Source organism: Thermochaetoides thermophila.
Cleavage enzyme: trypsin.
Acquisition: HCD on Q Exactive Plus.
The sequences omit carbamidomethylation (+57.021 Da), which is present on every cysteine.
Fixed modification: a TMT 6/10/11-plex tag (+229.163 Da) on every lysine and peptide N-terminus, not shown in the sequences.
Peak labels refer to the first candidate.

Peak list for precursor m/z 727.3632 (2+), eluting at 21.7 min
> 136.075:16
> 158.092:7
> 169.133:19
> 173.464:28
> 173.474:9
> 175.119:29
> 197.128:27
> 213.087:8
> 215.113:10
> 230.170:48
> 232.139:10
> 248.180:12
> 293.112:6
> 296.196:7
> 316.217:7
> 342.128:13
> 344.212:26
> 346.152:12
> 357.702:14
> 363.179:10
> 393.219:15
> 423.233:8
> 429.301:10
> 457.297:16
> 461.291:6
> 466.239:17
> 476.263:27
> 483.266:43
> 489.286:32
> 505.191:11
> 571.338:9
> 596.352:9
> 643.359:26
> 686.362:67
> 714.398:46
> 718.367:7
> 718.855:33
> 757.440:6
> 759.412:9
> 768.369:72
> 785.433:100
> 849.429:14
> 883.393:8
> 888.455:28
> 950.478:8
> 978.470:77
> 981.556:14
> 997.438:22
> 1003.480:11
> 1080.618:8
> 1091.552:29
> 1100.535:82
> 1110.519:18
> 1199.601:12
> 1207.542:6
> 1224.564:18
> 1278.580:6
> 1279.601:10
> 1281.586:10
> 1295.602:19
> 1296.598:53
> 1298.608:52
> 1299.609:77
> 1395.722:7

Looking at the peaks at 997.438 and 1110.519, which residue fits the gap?
Delta = 113.081; match: leucine or isoleucine (L/I) (residue mass 113.084).

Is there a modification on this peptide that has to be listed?
No modification to report.

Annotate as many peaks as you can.
175.119 [y1], 232.139 [y2], 363.179 [y3], 476.263 [y4], 768.369 [y6], 883.393 [y7], 997.438 [y8], 1110.519 [y9], 344.212 [b1], 457.297 [b2], 571.338 [b3], 686.362 [b4], 849.429 [b5], 978.470 [b6], 1091.552 [b7], 158.092 [y1-NH3], 215.113 [y2-NH3], 346.152 [y3-NH3], 316.217 [a1], 429.301 [a2], 950.478 [a6], 718.367 [precursor-H2O++], 718.855 [precursor-NH3++], 136.075 [Imm-Y], 230.170 [tag ion]

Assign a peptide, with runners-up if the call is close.
  NLNDYEIMGR (90%)
Looks chimeric with: STAPGAAPVVPDEYLPPNR [z=3] - 483.266 [y4], 489.286 [b3], 596.352 [y5], 643.359 [b5], 714.398 [b6], 759.412 [y6], 785.433 [b7], 888.455 [y7], 981.556 [b9], 1003.480 [y8], 1080.618 [b10], 1100.535 [y9], 1199.601 [y10], 1395.722 [y12]